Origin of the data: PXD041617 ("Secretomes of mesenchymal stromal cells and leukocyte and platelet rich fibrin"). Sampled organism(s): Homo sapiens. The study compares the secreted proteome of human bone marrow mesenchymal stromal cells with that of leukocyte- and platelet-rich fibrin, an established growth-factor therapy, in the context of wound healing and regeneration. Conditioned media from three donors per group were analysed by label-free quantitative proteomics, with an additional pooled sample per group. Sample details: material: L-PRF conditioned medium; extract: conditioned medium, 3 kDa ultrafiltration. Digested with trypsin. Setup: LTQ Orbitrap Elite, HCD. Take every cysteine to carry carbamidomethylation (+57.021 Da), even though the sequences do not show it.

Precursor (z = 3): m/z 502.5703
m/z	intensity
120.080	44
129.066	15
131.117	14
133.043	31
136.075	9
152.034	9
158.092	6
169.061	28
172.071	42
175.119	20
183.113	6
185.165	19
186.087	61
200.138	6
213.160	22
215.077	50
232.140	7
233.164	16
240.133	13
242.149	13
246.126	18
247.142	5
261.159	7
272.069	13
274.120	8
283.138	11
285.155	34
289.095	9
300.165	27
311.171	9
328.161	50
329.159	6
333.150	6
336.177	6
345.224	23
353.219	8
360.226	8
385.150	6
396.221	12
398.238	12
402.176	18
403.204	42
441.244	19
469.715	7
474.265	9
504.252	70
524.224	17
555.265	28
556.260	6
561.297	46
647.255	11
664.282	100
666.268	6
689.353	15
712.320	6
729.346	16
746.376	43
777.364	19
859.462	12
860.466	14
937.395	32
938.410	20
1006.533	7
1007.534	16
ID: [Carbamyl]-GNLLQCICTGNGR [0.85]; anything else [0.15]
Intensity explained: 41%
Cleavages seen: 10 of 12
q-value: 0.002
Source protein: Fibronectin (FN1, P02751)
Species: Homo sapiens
Identified fragments: imm. C(cam) 133.043; y1-NH3 158.092; y1 175.119; b2 215.077; y2 232.140; a3 300.165; b3 328.161; y3-NH3 329.159; int LQC 402.176; y4 403.204; b4 441.244; y5 504.252; y9-H2O^2 524.224; y6-NH3 647.255; y6 664.282; y7 777.364; y8 937.395